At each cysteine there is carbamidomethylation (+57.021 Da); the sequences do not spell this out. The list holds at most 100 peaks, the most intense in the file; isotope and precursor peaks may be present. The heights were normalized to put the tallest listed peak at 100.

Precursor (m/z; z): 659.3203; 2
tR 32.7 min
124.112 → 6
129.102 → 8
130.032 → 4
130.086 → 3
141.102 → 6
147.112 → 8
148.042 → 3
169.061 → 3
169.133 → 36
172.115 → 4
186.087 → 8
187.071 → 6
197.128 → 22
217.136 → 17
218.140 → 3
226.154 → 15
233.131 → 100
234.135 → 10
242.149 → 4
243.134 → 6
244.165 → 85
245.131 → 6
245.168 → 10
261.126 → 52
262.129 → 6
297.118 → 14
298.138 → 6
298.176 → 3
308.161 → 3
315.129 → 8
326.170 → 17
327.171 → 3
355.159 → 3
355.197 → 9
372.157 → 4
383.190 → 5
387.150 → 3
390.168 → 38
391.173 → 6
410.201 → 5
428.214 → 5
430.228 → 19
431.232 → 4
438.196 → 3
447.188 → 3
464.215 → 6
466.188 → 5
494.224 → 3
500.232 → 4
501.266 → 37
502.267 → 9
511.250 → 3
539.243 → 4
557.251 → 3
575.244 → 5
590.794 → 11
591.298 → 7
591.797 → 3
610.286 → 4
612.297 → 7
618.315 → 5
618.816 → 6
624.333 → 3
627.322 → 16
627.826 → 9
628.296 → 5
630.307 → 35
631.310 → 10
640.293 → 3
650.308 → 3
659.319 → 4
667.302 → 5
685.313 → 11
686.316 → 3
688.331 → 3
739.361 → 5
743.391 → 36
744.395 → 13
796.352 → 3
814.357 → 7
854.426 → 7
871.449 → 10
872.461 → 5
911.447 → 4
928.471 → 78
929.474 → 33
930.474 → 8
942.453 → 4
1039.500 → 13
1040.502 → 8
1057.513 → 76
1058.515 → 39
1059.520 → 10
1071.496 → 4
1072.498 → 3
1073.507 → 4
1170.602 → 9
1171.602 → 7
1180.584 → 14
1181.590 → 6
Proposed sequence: M[Oxidation]LEGQLEAGEPK
ID confidence: confident
Theoretical neutral mass: 1316.6282 Da | Bond coverage: 10 of 11 | Observed mass: 1316.626 Da | Order taken from the database: G9-E10
Annotation: y1-H2O (129.102), y1-NH3 (130.086), y1 (147.112), internal EG-H2O (169.061), internal GQ (186.087), internal EG (187.071), b2-CH4SO (197.128), y2-H2O (226.154), a2 (233.131), a2 isotope (234.135), internal QL (242.149), internal LE (243.134), y2 (244.165), y2 isotope (245.168), b2 (261.126), b2 isotope (262.129), internal EGQ-H2O (297.118), internal EGQ (315.129), b3-CH4SO (326.170), b3-CH4SO isotope (327.171), internal AGEP (355.159), y3-H2O (355.197), b3-H2O (372.157), b4-CH4SO (383.190), internal EAGE (387.150), b3 (390.168), b3 isotope (391.173), internal LEGQ (428.214), y4 (430.228), y4 isotope (431.232), b4 (447.188), y5 (501.266), y5 isotope (502.267), b5-CH4SO (511.250), b5 (575.244), y6-H2O (612.297), b6-CH4SO (624.333), parent-CH4SO^2+ (627.322), parent-CH4SO^2+ isotope (627.826), y6 (630.307), y6 isotope (631.310), parent-H2O^2+ (650.308), parent^2+ (659.319), b6 (688.331), y7 (743.391), y7 isotope (744.395), y8-NH3 (854.426), y8 (871.449), y9-NH3 (911.447), y9 (928.471), y9 isotope (929.474), y9 2nd isotope (930.474), y10-H2O (1039.500), y10-H2O isotope (1040.502), y10 (1057.513), y10 isotope (1058.515), y10 2nd isotope (1059.520), y11 (1170.602), y11 isotope (1171.602)

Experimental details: Sample: Homo sapiens. Peptides were fragmented with HCD.